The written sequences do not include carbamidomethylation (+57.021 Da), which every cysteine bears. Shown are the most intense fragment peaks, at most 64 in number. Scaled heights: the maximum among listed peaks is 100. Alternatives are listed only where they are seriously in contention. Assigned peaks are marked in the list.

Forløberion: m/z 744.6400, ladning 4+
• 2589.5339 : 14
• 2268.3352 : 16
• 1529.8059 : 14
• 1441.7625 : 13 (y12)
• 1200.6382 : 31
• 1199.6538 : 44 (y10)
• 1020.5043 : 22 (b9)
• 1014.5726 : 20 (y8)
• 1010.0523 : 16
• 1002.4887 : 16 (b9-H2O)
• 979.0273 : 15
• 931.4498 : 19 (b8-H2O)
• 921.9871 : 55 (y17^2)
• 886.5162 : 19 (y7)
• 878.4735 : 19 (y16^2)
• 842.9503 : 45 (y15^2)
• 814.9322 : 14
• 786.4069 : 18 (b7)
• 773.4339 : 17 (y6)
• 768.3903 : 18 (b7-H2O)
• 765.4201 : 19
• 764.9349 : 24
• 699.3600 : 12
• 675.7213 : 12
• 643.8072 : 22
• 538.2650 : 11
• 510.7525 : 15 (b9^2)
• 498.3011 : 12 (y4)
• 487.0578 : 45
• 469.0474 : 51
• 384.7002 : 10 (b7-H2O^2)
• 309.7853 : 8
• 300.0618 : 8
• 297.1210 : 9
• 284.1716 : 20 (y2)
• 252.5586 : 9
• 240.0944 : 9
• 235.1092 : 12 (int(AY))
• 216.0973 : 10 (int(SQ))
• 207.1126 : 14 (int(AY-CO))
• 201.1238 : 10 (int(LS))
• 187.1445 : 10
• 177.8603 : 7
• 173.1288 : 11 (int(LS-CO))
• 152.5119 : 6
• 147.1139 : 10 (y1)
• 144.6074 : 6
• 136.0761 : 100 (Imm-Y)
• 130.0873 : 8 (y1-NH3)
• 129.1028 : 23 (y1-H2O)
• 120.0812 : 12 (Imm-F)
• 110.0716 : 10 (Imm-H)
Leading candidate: EEKLSQAYAISAGVSLEGQQLFQTIHK (near certain)
Modifications: none; Chemical formula: C132H211N35O43; Error: -3.1 ppm; Explained intensity: 61%; Bond coverage: 13 of 26; From protein: Protein LSM12 (LSM12, Q3MHD2); Species: Homo sapiens; Order taken from the database: E1-A7, Y8-A9, G13-S15, L16-E17, G18-Q19, F22-Q23, T24-I25

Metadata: Organism(s): Homo sapiens. Protease for the digest: trypsin. MS2 fragmentation method: HCD.